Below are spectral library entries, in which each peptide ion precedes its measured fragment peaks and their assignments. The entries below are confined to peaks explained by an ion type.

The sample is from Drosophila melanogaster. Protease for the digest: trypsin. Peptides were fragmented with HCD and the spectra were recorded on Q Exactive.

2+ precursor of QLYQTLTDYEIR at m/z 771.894
101.071	124	a1
102.055	31	immonium E
136.076	999	immonium Y
158.092	47	y1-NH3
175.119	190	y1
197.128	41	TL-H2O internal
212.103	150	QT-H2O internal
215.139	38	TL internal
230.113	52	QT internal
243.133	30	EI internal
271.176	27	y2-NH3
288.203	229	y2
292.129	216	YQ internal
375.166	98	YQT-H2O internal
388.187	104	b3-NH3
393.176	43	YQT internal
405.213	68	b3
417.246	73	y3
516.241	33	b4-NH3
560.785	76	y9-H2O 2+
580.308	282	y4
617.292	92	b5-NH3
695.336	193	y5
796.383	568	y6
909.466	330	y7
992.508	46	y8-H2O
1010.514	402	y8
1120.565	30	y9-H2O
1121.551	76	y9-NH3
1138.575	48	y9
Est. probability: 0.98